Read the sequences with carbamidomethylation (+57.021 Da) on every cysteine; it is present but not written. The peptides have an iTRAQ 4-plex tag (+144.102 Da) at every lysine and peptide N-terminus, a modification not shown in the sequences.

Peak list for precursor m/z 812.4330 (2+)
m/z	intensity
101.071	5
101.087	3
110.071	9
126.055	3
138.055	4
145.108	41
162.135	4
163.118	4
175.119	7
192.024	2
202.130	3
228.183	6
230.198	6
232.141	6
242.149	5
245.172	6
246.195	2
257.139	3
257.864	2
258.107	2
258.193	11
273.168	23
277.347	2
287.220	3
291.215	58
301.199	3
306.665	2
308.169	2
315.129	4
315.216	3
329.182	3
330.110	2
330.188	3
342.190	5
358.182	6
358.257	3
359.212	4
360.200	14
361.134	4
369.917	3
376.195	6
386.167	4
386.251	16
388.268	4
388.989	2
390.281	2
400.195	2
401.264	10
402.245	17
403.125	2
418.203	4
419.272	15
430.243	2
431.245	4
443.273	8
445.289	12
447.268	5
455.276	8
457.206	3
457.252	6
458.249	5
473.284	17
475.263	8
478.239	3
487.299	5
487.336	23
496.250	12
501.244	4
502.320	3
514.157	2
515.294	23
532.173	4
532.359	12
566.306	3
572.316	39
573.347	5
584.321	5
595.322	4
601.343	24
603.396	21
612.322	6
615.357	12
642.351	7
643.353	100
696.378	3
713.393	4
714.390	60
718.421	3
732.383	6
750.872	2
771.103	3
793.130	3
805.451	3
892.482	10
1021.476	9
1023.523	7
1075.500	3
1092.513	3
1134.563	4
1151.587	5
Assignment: QSLQMSSDALQK
Probability correct: 99%
Modifications: only the fixed ones
Elemental formula: C62[13C]6H118N18[15N]2O23S
Calculated mass: 1622.8541 Da
Precursor mass error: -1.7 ppm
Intensity explained: 40%
Cleavages seen: 11 of 11
Protein match: Golgb1 protein (Golgb1, B2RWW2)
Residues: 2572-2583
Species: Mus musculus
Labelled peaks:
mz,ion
101.071,immonium Q
145.108,whole tag
245.172,a1
273.168,b1
291.215,y1
329.182,int SLQ
342.190,b2-H2O
360.200,b2
361.134,int SSDA
401.264,y2-H2O
402.245,y2-NH3
419.272,y2
445.289,a3
455.276,b3-H2O
473.284,b3
532.359,y3
573.347,a4
584.321,b4-NH3
601.343,b4
603.396,y4
718.421,y5
732.383,b5
805.451,y6
892.482,y7
1021.476,b8
1023.523,y8
1092.513,b9
1134.563,y9-NH3
1151.587,y9

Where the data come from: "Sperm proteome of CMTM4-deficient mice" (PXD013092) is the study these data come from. Sample: Mus musculus. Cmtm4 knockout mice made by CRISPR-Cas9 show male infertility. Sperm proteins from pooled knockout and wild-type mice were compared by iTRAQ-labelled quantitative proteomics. Recorded for this sample: material: sperm; itraq mix: Cmtm4 knockout and wild type. Protein digestion was performed with trypsin. Acquisition was done on Q Exactive.